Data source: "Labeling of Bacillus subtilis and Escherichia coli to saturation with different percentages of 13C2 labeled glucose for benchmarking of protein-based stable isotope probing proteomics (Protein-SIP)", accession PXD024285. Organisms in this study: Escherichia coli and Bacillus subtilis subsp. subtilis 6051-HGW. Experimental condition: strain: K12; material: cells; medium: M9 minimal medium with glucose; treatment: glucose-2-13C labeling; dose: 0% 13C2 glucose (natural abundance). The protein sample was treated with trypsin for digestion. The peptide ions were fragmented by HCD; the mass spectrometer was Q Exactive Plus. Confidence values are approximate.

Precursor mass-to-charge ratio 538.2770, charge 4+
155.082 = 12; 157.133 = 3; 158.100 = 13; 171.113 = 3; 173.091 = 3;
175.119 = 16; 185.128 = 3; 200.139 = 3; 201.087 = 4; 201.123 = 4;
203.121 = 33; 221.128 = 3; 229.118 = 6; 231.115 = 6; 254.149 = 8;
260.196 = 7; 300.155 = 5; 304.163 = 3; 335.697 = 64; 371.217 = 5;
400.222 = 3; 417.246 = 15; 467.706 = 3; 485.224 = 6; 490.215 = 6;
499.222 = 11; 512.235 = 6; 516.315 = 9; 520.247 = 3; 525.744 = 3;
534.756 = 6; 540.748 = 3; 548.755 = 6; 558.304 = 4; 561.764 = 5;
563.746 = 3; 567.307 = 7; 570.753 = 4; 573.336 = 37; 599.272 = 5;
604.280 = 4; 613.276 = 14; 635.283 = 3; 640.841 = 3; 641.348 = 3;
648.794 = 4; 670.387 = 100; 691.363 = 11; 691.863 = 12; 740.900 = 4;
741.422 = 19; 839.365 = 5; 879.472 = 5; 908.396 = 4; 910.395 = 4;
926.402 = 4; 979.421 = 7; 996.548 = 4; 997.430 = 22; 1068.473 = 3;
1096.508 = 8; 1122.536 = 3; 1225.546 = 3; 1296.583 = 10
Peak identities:
y1	175.119
y2	304.163
y3	417.246
y4	516.315
y5	573.336
y6	670.387
y6^2	335.697
y7	741.422
y7^2	371.217
b2	155.082
b5	520.247
b6	635.283
b8	839.365
b9	926.402
b10	997.430
b10^2	499.222
b11	1096.508
b11^2	548.755
b12	1225.546
b12^2	613.276
b13	1296.583
b13^2	648.794
y3-NH3	400.222
b9-H2O	908.396
b10-H2O	979.421
b10-H2O^2	490.215
b12-H2O^2	604.280
int AI-CO	157.133
int AV	171.113
int EA-CO	173.091
int AI	185.128
int EA	201.087
int LD-CO	201.123
int LD	229.118
int PGV	254.149
int AVE	300.155
Candidates:
  GPLDHDGFSAVEAIAPGVIER (prob. 99%)
Calculated mass: 2149.0804 Da
Precursor mass error: -0.7 ppm
Bonds covered: 16 of 20
Protein match: ATP synthase subunit alpha (atpA, P0ABB2)
Position in protein: 119-139
Organism: Escherichia coli
Order taken from the database: G1-P2, L3-H5, G7-F8